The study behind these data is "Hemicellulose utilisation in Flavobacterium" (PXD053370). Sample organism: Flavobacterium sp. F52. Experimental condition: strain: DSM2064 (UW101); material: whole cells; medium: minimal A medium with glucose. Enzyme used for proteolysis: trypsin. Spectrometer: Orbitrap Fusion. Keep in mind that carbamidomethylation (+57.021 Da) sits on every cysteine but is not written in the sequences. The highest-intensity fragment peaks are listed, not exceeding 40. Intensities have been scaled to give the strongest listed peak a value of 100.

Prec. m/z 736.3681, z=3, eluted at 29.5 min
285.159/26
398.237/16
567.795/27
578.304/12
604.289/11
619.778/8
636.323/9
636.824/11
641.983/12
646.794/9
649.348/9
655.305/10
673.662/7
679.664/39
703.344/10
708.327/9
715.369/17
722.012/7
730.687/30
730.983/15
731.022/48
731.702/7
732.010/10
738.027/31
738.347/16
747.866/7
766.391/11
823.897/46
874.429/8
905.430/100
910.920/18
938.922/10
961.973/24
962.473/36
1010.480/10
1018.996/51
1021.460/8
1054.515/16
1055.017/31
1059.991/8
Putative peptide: VANLYDM[Oxidation]LHPNASDKFTVR - 90%
Mass error: -0.7 ppm | Explained intensity: 68% | Bond coverage: 8 of 18 | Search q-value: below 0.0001 | Neutral mass: 2206.082 Da | Residues the ladder does not order: M7-L8, P10-R19
Peak annotations: 285.159 [b3] | 398.237 [b4] | 567.795 [y10++] | 636.323 [y11++] | 636.824 [y11++ 13C] | 679.664 [y17+++] | 703.344 [y18+++] | 730.687 [prec-NH3+++] | 731.022 [prec-NH3+++ 13C] | 766.391 [y13++] | 823.897 [y14++] | 905.430 [y15++] | 961.973 [y16++] | 962.473 [y16++ 13C] | 1010.480 [y17-NH3++] | 1018.996 [y17++] | 1054.515 [y18++] | 1055.017 [y18++ 13C]